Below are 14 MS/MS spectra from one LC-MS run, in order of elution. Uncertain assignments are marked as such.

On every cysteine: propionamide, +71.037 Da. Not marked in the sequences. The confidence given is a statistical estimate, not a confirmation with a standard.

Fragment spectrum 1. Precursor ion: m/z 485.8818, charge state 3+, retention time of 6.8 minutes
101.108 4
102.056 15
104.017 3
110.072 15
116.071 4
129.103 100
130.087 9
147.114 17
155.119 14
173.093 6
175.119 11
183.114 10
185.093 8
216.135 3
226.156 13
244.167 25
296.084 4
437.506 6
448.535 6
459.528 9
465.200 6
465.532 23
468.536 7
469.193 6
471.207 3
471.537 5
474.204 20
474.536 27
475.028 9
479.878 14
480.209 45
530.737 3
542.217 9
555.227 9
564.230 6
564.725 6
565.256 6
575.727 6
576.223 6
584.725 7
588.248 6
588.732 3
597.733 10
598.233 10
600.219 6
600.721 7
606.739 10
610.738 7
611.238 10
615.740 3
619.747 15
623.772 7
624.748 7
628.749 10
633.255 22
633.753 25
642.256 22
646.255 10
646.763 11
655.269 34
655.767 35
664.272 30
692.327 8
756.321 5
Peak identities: nothing assigned
Rank 1: not identified

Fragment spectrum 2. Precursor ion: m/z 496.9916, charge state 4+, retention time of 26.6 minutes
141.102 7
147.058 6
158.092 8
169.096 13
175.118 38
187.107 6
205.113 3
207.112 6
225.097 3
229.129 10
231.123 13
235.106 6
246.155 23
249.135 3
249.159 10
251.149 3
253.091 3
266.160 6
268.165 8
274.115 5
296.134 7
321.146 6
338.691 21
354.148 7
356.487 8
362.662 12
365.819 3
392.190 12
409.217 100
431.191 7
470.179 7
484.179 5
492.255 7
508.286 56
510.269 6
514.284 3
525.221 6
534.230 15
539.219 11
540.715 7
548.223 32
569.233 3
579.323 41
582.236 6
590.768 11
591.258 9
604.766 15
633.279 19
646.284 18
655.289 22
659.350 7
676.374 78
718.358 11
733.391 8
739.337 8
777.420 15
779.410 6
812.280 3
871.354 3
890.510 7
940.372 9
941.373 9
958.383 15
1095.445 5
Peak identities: 175.118 is y1 +R, 246.155 is y2 +A, 409.217 is y3 +Y, 205.113 is y3^2, 508.286 is y4 +V, 579.323 is y5 +A, 676.374 is y6 +P, 338.691 is y6^2, 777.420 is y7 +T, 890.510 is y8 +L, 514.284 is y9^2 +H, 266.160 is b2 +KH, 871.354 is b7, 958.383 is b8 +S, 1095.445 is b9 +H, 548.223 is b9^2, 365.819 is b9^3, 604.766 is b10^2 +L, 655.289 is b11^2 +T, 739.337 is b13^2 +PA, 158.092 is y1-NH3, 229.129 is y2-NH3, 392.190 is y3-NH3, 659.350 is y6-NH3, 249.135 is b2-NH3, 940.372 is b8-H2O, 539.219 is b9-H2O^2, 646.284 is b11-H2O^2, 141.102 is internal PA-CO, 169.096 is internal PA, 207.112 is internal YA-CO, 225.097 is internal SH, 235.106 is internal YA, 251.149 is internal HL, 268.165 is internal PAV, 296.134 is internal ASH, 941.373 is b8-H2O iso1
Rank 1: KHNN(deam)CMASHLTPAVYAR, 55%; else KHN(deam)NCMASHLTPAVYAR, 40%
Positional isomers that this scan does not fully resolve.
From protein: Creatine kinase U-type, mitochondrial (CKMT1A, P12532)

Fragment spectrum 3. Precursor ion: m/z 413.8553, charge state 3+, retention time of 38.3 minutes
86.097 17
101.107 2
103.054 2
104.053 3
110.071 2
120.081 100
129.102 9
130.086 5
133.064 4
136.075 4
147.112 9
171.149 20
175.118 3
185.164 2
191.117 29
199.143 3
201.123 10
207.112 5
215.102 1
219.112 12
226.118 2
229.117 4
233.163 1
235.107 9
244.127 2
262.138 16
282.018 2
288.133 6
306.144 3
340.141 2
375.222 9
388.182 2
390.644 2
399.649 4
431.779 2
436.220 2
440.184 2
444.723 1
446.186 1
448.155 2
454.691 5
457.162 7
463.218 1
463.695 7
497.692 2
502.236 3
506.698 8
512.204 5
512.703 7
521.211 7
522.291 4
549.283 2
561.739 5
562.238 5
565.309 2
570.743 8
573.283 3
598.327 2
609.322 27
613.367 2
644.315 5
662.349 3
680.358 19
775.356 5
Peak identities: 147.112 is y1 +K, 436.220 is y4 +MAS, 573.283 is y5 +H, 644.315 is y6 +A, 775.356 is y7 +M, 388.182 is y7^2, 444.723 is y8^2 +L, 521.211 is y9^2 +D(ca), 570.743 is y10^2 +V, 199.143 is b2 +VV, 129.102 is y1-H2O, 130.086 is y1-NH3, 512.204 is y9-H2O^2, 561.739 is y10-H2O^2, 171.149 is a2, 340.141 is internal MAH, 86.097 is Imm-L/I, 101.107 is Imm-K, 104.053 is Imm-M, 110.071 is Imm-H, 562.238 is y10-H2O^2 iso1
Rank 1: VVDLMAHMASK plus a calcium ion in place of two protons (+37.947 Da), site not determined, 90%
From protein: Glyceraldehyde-3-phosphate dehydrogenase (GAPDH, P04406)

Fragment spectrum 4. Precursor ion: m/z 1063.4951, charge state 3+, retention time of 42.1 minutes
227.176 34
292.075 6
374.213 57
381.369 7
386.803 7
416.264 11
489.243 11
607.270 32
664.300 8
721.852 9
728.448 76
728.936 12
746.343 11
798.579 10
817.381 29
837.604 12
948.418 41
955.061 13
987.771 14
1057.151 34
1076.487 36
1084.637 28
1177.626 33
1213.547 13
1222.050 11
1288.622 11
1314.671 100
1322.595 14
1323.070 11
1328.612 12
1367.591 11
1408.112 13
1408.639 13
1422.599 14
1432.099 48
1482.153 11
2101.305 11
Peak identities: 374.213 is y3 +AQR, 489.243 is y4 +D, 746.343 is y6 +QE, 817.381 is y7 +A, 948.418 is y8 +M, 1076.487 is y9 +Q, 1213.547 is y10 +H, 607.270 is y10^2, 664.300 is y11^2 +N, 227.176 is b2 +LL, 1288.622 is b11, 1422.599 is y24-NH3^2, 1057.151 is parent-NH3^3
Rank 1: LLVSMCQGNRDENQSINHQMAQEDAQR isolated at M+2, 85%
Modified residues: only the fixed ones
Explained intensity: 40%
From protein: Annexin A7 (ANXA7, P20073)
Residues the ladder does not order: V3-D11, E12-I16, Q22-E23, A25-R27

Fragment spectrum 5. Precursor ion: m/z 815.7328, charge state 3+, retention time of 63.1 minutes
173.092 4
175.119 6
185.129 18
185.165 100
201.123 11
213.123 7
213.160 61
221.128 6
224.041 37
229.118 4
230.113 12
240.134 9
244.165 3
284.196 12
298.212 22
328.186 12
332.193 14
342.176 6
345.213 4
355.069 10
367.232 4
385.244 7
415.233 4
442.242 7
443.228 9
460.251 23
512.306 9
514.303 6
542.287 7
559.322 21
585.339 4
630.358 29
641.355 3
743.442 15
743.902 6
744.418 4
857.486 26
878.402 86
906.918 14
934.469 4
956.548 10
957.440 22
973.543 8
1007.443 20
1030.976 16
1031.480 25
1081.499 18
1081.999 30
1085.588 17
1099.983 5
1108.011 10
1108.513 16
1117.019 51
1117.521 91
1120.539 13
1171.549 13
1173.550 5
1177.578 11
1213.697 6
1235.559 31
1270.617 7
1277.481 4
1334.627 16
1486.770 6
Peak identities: 175.119 is y1 +R, 1081.499 is y19^2, 1117.019 is y20^2 +A, 1173.550 is y21^2 +I, 213.160 is b2 +VI, 284.196 is b3 +A, 512.306 is b5 +IN(deam), 1108.011 is y20-H2O^2, 1108.513 is y20-NH3^2, 1177.578 is b12-H2O, 185.165 is a2, 298.212 is internal IAI, 328.186 is internal IN(deam)V, 1081.999 is y19^2 iso1, 1117.521 is y20^2 iso1
Rank 1: VIAIN(deam)VDDPDAANYNDINDVKR, 40%

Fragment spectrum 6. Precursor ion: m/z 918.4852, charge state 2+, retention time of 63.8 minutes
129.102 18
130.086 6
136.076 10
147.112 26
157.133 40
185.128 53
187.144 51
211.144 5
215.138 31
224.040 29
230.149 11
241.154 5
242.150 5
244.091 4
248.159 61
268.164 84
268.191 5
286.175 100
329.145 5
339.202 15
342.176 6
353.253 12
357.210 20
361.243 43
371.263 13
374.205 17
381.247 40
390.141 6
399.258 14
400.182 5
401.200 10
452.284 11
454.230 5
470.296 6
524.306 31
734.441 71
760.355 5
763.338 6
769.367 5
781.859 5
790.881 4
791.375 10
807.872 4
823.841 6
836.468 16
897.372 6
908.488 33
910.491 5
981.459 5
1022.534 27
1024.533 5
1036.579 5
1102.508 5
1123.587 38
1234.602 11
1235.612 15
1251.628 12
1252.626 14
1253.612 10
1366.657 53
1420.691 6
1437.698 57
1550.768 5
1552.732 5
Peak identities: 147.112 is y1 +K, 248.159 is y2 +T, 361.243 is y3 +I, 524.306 is y4 +Y, 734.441 is y6 +PL, 908.488 is y7 +C, 1022.534 is y8 +N, 1123.587 is y9 +T, 1252.626 is y10 +Q(deam), 1366.657 is y11 +N, 1437.698 is y12 +A, 1550.768 is y13 +I, 185.128 is b2 +AI, 286.175 is b3 +T, 399.258 is b4 +I, 470.296 is b5 +A, 1102.508 is b10, 129.102 is y1-H2O, 130.086 is y1-NH3, 230.149 is y2-H2O, 1234.602 is y10-H2O, 268.164 is b3-H2O, 381.247 is b4-H2O, 452.284 is b5-H2O, 157.133 is a2, 371.263 is a4, 187.144 is internal IT-CO, 211.144 is internal PL, 215.138 is internal IT, 244.091 is internal NQ(deam), 374.205 is internal PLY, 390.141 is internal TNC, 136.076 is Imm-Y, 1235.612 is y10-H2O iso1
Rank 1: AITIANQ(deam)TNCPLYITK, 60%; else AITIAN(deam)QTNCPLYITK, 35%
Positional isomers that this scan does not fully resolve.
From protein: Dihydropyrimidinase-related protein 2 (DPYSL2, Q16555)

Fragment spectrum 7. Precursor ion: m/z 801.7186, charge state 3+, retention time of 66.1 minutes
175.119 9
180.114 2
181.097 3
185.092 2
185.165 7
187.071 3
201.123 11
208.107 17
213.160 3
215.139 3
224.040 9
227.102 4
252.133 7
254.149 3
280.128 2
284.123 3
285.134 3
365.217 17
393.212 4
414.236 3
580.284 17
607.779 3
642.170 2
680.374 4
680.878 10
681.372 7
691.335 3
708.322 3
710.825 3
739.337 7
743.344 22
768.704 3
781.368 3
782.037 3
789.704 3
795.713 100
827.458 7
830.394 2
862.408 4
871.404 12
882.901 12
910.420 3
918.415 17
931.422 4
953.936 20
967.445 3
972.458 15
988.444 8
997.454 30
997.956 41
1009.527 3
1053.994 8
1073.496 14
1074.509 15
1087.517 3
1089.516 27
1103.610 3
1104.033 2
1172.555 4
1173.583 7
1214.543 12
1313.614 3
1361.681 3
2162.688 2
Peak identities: 175.119 is y1 +R, 580.284 is y5, 743.344 is y6 +Y, 871.404 is y7 +Q, 972.458 is y8 +T, 1073.496 is y9 +T, 1172.555 is y10 +V, 710.825 is y12^2 +PE(na), 739.337 is y13^2 +G, 882.901 is y15^2 +CL, 918.415 is y16^2 +A, 953.936 is y17^2 +A, 997.454 is y18^2 +S, 1053.994 is y19^2 +L, 1089.516 is y20^2 +A, 988.444 is y18-H2O^2, 208.107 is b2-H2O, 280.128 is b3-NH3, 393.212 is b4-NH3, 1214.543 is b12-NH3, 1313.614 is b13-NH3, 795.713 is parent-H2O^3, 201.123 is internal LS, 997.956 is y18^2 iso1
Rank 1: QPALSAACLGPEVTTQYGGQYR and a sodium ion in place of a proton (+21.982 Da), position not fixed by the fragments, 90%
From protein: Acylamino-acid-releasing enzyme (APEH, P13798)

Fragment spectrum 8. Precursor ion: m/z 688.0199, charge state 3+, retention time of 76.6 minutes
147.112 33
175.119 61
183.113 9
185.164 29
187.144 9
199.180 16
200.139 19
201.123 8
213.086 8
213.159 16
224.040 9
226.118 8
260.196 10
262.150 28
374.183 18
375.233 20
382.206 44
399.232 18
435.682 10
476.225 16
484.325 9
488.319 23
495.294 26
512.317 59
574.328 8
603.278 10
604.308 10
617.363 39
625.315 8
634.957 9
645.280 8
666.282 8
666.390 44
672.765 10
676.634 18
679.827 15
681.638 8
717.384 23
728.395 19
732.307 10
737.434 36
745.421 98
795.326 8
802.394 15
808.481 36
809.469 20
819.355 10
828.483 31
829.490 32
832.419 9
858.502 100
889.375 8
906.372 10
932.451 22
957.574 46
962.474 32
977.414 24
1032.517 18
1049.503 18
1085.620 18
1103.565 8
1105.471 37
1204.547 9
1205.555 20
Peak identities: 175.119 is y1 +R, 262.150 is y2 +S, 375.233 is y3 +L, 488.319 is y4 +L, 617.363 is y5 +E, 745.421 is y6 +Q, 858.502 is y7 +L, 957.574 is y8 +V, 1085.620 is y9 +Q, 200.139 is b2 +KA, 374.183 is b3 +C, 732.307 is b6 +P(ox)CA, 819.355 is b7 +S, 906.372 is b8 +S, 977.414 is b9 +A, 1105.471 is b10 +Q, 1204.547 is b11 +V, 728.395 is y6-NH3, 183.113 is b2-NH3, 185.164 is internal VL-CO, 201.123 is internal LS, 213.159 is internal VL
Rank 1: KACP(ox)CASSAQVLQELLSR, 65%

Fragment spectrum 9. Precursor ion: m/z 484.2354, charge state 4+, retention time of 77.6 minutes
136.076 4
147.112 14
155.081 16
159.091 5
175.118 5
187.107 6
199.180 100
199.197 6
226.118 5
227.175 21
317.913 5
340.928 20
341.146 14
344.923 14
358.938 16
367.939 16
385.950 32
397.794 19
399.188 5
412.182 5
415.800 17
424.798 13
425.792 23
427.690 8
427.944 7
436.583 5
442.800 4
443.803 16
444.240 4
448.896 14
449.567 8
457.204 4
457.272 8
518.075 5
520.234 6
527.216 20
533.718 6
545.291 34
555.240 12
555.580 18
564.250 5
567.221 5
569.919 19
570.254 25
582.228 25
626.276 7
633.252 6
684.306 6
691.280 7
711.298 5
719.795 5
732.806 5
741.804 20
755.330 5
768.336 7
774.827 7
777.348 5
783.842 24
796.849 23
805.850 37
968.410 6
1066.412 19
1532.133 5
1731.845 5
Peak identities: 147.112 is y1 +K, 545.291 is y5, 684.306 is y12^2, 777.348 is y14^2 +AD, 805.850 is y15^2 +G, 427.690 is y16^4 +P, 227.175 is b2 +II, 768.336 is y14-H2O^2, 796.849 is y15-H2O^2, 199.180 is a2, 226.118 is internal PGA, 341.146 is internal PGAD, 399.188 is internal PEAT, 412.182 is internal PGADA, 159.091 is Imm-W, 427.944 is y16^4 iso1
Rank 1: IIPGADADVVVWDPEATK with a calcium ion in place of two protons (+37.947 Da) (unlocalised), 40%

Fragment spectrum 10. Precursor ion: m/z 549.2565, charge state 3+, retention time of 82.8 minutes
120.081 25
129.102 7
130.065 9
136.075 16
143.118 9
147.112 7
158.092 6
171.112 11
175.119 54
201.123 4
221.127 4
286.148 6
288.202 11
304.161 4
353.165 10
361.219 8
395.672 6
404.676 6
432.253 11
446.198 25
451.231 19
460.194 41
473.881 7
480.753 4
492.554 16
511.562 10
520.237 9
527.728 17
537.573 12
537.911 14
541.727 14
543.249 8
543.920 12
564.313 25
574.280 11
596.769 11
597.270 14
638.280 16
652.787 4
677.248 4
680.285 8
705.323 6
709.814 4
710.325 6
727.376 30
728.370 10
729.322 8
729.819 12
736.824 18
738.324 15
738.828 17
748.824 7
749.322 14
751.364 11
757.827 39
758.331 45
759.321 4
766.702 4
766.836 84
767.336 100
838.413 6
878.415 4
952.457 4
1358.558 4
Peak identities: 175.119 is y1 +R, 304.161 is y2 +E, 451.231 is y3 +F, 564.313 is y4 +L, 727.376 is y5 +Y, 709.814 is y12^2, 738.324 is y13^2 +G, 492.554 is y13^3, 766.836 is y14^2 +G, 511.562 is y14^3, 171.112 is b2 +LG, 158.092 is y1-NH3, 286.148 is y2-H2O, 838.413 is y6-H2O, 729.322 is y13-H2O^2, 729.819 is y13-NH3^2, 757.827 is y14-H2O^2, 758.331 is y14-NH3^2, 143.118 is a2, 543.249 is parent-H2O^3, 120.081 is Imm-F, 136.075 is Imm-Y, 738.828 is y13^2 iso1, 767.336 is y14^2 iso1
Rank 1: LGGPEAGLGEYLFER + a calcium ion in place of two protons (+37.947 Da) (site open), 90%
From protein: Ferritin light chain (FTL, P02792)

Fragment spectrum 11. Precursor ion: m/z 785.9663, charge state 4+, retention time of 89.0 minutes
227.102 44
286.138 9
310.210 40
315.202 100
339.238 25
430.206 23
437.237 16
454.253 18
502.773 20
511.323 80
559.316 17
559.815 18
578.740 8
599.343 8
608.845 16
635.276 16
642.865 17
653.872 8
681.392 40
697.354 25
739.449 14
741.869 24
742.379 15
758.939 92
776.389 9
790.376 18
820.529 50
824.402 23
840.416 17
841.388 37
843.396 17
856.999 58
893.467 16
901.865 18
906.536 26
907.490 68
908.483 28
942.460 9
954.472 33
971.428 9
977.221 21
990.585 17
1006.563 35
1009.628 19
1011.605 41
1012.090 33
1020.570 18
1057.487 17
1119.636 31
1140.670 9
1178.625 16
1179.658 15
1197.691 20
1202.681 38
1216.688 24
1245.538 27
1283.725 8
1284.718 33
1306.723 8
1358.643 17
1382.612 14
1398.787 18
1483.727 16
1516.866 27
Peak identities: 315.202 is y3 +PAK, 511.323 is y5 +PV, 820.529 is y8 +PLV, 1178.625 is y11 +DQD, 1306.723 is y12 +K, 653.872 is y12^2, 1516.866 is y14 +PL, 758.939 is y14^2, 856.999 is y16^2 +PV, 906.536 is y17^2 +V, 1011.605 is y19^2 +PI, 310.210 is b3 +IVP, 1020.570 is b9, 1119.636 is b10 +V, 1216.688 is b11 +P, 608.845 is b11^2, 339.238 is internal PLK, 437.237 is internal PEPL, 681.392 is internal PLKN(deam)QV, 697.354 is internal PLKDQD
Rank 1: IVPEPLKN(deam)QVPIVPVPLKDQDPLVPVPAK, 75%; else IVPEPLKNQ(deam)VPIVPVPLKDQDPLVPVPAK, 15%
Positional isomers that this scan does not fully resolve.
From protein: Microtubule-associated protein 6 (MAP6, Q96JE9)

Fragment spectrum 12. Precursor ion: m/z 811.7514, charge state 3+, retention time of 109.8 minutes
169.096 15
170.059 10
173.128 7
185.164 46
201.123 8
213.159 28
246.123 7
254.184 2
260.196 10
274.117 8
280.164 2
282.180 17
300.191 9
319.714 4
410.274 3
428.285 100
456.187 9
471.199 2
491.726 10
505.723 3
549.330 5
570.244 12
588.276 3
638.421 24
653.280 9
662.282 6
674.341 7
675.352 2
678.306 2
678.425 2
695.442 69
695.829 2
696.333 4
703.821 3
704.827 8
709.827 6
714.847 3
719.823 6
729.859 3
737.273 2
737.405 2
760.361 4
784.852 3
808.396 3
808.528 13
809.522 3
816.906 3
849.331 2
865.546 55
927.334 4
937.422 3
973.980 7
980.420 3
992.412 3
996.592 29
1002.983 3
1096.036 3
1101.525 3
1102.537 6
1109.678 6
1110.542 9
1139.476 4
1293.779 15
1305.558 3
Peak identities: nothing assigned
Rank 1: no reliable match

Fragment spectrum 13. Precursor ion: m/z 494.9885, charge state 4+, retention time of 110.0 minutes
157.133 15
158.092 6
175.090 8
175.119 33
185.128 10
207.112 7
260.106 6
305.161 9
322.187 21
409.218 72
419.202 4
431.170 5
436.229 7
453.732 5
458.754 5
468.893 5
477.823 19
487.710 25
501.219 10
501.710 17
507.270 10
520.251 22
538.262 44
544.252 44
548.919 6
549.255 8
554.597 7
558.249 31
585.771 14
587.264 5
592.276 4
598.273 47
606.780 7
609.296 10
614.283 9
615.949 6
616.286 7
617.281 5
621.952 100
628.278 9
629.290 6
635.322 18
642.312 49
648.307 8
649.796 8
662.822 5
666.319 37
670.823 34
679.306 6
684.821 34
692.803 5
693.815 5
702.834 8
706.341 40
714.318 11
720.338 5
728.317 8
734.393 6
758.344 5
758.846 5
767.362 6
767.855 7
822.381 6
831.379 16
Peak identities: nothing assigned
Rank 1: none found

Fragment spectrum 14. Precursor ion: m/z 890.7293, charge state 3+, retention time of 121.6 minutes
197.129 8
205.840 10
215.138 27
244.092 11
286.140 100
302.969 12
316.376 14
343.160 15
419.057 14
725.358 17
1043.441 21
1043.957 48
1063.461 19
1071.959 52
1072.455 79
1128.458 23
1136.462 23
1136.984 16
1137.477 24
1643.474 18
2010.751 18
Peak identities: 1043.441 is y18^2, 1071.959 is y19^2 +G, 1136.462 is y20^2 +E, 286.140 is b3 +GVE, 1063.461 is y19-NH3^2, 1072.455 is y19^2 iso1
Rank 1: GVEIEGPLSTETNWDIAHMISGFE and a calcium ion in place of two protons (+37.947 Da), position not fixed by the fragments, 40%

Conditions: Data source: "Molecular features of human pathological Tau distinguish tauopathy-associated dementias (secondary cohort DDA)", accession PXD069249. The biological material was derived from Homo sapiens. The sample: material: brain tissue, Brodmann area 39; extract: sarkosyl-insoluble fraction; clinical group: Pick's disease. The proteins were cleaved with trypsin. The measurements used Q Exactive HF as the mass spectrometer and HCD for fragmentation.